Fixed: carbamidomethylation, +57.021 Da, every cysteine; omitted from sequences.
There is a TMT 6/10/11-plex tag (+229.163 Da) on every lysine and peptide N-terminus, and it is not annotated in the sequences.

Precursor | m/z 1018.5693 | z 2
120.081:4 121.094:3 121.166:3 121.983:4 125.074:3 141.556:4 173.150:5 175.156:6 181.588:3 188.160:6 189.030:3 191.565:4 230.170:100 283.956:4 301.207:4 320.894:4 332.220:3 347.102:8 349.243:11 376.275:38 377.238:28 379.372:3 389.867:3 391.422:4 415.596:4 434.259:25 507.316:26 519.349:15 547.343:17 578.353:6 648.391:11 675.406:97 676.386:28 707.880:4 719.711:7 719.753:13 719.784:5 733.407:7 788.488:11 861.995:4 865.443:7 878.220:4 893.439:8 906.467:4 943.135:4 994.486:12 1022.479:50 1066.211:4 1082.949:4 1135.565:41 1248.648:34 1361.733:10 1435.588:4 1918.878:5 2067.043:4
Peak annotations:
376.275 → y1+ +K
507.316 → y2+ +M
578.353 → y3+ +A
675.406 → y4+ +P
788.488 → y5+ +I
377.238 → b1+ +F
434.259 → b2+ +G
547.343 → b3+ +L
676.386 → b4+ +E
733.407 → b5+ +G
893.439 → b6+ +C
1022.479 → b7+ +E
1135.565 → b8+ +I
1248.648 → b9+ +L
1361.733 → b10+ +I
349.243 → a1+
519.349 → a3+
648.391 → a4+
865.443 → a6+
994.486 → a7+
347.102 → int. EGC
120.081 → Imm-F
230.170 → whole tag
Candidate sequences:
1) FGLEGCEILIPAMK: almost certain, 99%
Share of listed intensity explained: 81% | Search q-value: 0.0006 | Precursor neutral mass: 2035.124 Da

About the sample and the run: Recorded for this sample: organism: Eulimnogammarus verrucosus; material: whole body; setting: lake littoral, field collected. The proteins underwent trypsin digestion. Measured on Q Exactive HF. These are deconvoluted peaks, so an ion of higher charge, the precursor included, can appear at its 1+ m/z.